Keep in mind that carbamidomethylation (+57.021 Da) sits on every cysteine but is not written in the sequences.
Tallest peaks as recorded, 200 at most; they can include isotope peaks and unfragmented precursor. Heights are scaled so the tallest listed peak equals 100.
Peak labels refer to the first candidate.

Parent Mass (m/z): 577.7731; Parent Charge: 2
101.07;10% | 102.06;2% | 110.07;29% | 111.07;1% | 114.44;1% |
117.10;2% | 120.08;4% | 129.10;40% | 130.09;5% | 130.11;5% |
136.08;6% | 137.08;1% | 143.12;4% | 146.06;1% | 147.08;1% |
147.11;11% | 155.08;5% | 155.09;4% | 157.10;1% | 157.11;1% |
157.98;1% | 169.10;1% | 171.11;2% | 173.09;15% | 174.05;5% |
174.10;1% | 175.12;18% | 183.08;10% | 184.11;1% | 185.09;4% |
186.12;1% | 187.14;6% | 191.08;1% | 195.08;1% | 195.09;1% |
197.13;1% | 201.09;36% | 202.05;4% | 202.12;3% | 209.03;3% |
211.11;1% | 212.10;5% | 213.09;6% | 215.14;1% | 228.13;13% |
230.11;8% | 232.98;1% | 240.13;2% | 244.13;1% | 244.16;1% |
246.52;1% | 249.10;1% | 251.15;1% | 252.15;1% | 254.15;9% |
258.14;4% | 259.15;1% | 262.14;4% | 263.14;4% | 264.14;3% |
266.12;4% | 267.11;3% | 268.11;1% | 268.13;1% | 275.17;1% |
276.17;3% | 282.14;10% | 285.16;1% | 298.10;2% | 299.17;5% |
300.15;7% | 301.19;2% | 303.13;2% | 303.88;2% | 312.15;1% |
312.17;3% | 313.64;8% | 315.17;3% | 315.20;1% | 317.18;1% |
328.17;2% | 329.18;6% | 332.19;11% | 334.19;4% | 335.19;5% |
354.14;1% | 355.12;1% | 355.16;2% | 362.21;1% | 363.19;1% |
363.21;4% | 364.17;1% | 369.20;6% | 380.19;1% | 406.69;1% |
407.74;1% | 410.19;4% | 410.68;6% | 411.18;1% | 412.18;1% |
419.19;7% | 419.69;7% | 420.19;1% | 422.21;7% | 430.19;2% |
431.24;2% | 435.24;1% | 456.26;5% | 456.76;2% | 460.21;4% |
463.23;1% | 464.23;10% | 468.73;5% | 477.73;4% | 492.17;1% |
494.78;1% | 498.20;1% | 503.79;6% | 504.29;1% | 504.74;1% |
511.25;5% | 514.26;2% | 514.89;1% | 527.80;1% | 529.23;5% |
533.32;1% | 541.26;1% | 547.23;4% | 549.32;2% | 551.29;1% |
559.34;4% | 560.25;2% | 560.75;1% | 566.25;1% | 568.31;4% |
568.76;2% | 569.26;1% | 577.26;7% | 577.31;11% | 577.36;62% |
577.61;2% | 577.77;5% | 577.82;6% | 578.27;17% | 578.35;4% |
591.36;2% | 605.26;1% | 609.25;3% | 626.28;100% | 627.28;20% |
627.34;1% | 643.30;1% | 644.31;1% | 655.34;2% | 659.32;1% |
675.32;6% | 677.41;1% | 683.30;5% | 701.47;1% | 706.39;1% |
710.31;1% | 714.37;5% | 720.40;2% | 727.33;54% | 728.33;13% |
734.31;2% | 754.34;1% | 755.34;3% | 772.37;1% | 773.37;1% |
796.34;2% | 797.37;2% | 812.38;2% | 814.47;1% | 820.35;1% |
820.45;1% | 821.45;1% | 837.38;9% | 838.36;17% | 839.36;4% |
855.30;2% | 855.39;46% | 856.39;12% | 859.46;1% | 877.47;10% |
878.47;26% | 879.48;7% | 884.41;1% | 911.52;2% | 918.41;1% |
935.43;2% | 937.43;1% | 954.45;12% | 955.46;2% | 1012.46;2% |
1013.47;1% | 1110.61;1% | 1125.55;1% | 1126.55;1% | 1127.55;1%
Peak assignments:
y1+ 175.12
y2+ 312.17
y3+ 369.20
y4+ 529.23
y5+ 626.28
y5++ 313.64
y6+ 727.33
y6++ 364.17
y7+ 855.39
y8+ 954.45
y8++ 477.73
b2+ 201.09
b3+ 300.15
y1-H2O+ 157.11
y5-NH3+ 609.25
y6-H2O++ 355.16
y7-H2O+ 837.38
y7-NH3+ 838.36
y7-H2O++ 419.19
y7-NH3++ 419.69
y8-NH3+ 937.43
y8-H2O++ 468.73
y9-NH3++ 504.74
b2-H2O+ 183.08
b3-H2O+ 282.14
b5-H2O+ 511.25
a1+ 102.06
a2+ 173.09
precursor-H2O++ 568.76
precursor++ 577.77
internal AV-CO 143.12
internal AV 171.11
internal GH 195.09
internal QT-CO 202.12
internal QT-H2O 212.10
internal VQ 228.13
internal QT 230.11
internal AVQ 299.17
internal VQT 329.18
internal CGH 355.12
Imm-Q 101.07
Imm-H 110.07
Imm-H M+1 111.07
a2+ M+1 174.10
y7-NH3++ M+1 420.19
precursor-H2O++ M+1 569.26
y5+ M+1 627.28
y6+ M+1 728.33
y7-NH3+ M+1 839.36
y7+ M+1 856.39
y8+ M+1 955.46
Proposed sequence: EAVQTPCGHR, 99%
Modifications: only the fixed ones
Theoretical neutral mass: 1153.5298 Da
Precursor error: +1.6 ppm
Intensity explained: 51%
Bond coverage: 8 of 9
Protein: TNF receptor-associated factor 6 (TRAF6, Q9Y4K3)
Location: 79-88
Observed mass: 1153.532 Da

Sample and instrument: Species sampled: Homo sapiens. Deep label-free proteomics of cardiac biopsies taken during mitral valve surgery from patients with mitral valve regurgitation and dilated left atrium but no atrial fibrillation, comparing right atrium, left atrium and left ventricle. These runs cover only right atrial biopsies from three individuals, each pre-fractionated into 12 high-pH fractions. Conditions of this sample: material: right atrium biopsy; clinical group: mitral valve regurgitation; fraction: 9. The peptides come from proteins digested with trypsin. Peptides were fragmented with HCD and the spectra were recorded on Q Exactive.